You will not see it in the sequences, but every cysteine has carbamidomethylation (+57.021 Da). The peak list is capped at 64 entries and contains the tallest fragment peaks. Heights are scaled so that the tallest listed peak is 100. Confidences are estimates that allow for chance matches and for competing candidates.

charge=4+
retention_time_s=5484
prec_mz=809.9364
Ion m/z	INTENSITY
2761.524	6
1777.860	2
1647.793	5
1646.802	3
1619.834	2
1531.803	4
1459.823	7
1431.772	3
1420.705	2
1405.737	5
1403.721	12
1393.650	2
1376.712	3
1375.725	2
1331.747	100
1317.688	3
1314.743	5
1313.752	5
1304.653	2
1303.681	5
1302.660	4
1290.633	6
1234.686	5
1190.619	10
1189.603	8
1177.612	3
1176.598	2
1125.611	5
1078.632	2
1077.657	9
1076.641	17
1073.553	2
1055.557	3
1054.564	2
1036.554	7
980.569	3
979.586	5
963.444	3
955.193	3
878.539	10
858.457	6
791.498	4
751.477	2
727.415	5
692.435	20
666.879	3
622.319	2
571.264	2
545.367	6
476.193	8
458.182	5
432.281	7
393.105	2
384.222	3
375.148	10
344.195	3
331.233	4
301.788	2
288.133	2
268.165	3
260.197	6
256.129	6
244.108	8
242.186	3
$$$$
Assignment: MGWTILRP[Oxidation]VAFM[Oxidation]DNLKPGTPTSVFLTALK
Confidence: probable, 85%
Not ruled out: M[Oxidation]GWTILRPVAFM[Oxidation]DNLKPGTPTSVFLTALK, outside chance, 5%
Localization is not certain.
Mods: oxidation on P8 and oxidation on M12
Formula: C149H238N36O40S2
Error: +0.8 ppm
Share of listed intensity explained: 67%
Cleavages seen: 15 of 28
Order not shown by the fragments: M1-W3, I5-R7, P8-L15, G18-T19, L28-K29
Peak annotations, assuming the first:
  260.197 y2
  331.233 y3
  432.281 y4
  545.367 y5
  692.435 y6
  791.498 y7
  878.539 y8
  979.586 y9
  1076.641 y10
  1234.686 y12
  1331.747 y13
  1459.823 y14
  2761.524 y25
  1431.772 y26^2+
  375.148 b3
  476.193 b4
  858.457 b7
  1777.860 b15
  242.186 y2-H2O
  1313.752 y13-H2O
  1314.743 y13-NH3
  458.182 b4-H2O
  571.264 b5-H2O
  1646.802 b14-H2O
  1647.793 b14-NH3
  244.108 int. GW
  256.129 int. PGT
  288.133 int. WT
  384.222 int. KPGT

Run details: Sample organism: Sordaria macrospora. Recorded for this sample: strain: R19027 (wild type); genotype: wild type; genome: PRJNA391581; material: mycelium; time: 7 days; medium: BMM liquid medium; method: trypsin digestion, pH 8. Digestion protease: trypsin.